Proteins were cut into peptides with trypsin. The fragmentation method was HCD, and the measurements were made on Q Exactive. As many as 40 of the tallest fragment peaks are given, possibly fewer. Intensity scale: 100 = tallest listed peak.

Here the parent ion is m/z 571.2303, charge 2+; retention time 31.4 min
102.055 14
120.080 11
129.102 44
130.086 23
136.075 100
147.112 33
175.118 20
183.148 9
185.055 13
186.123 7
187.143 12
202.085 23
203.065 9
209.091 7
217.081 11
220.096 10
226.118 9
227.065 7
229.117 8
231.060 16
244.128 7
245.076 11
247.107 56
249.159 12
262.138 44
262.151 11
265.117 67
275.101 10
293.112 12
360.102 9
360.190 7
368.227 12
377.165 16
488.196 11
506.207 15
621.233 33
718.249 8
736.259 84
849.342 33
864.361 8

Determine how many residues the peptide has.
It has 9 residues.

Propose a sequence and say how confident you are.
EYIDDEDDK (prob. 99%)

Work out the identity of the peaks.
136.08: Y immonium
736.26: y6
265.12: a2
262.14: y2
129.10: y1-H2O
147.11: y1
621.23: y5
849.34: y7
130.09: y1-NH3
377.17: y3
231.06: internal-DD
506.21: y4
102.06: a1
293.11: b2
245.08: internal-DE
217.08: internal-DE-CO
488.20: y4-H2O
275.10: b2-H2O
360.10: internal-DDE
203.07: internal-DD-CO
229.12: internal-ID
718.25: y6-H2O
227.07: internal-DE-H2O
244.13: y2-H2O

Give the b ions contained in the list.
b2.

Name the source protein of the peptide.
Calreticulin (bma-crt-1, A0A0J9XSV8), residues 238 to 246.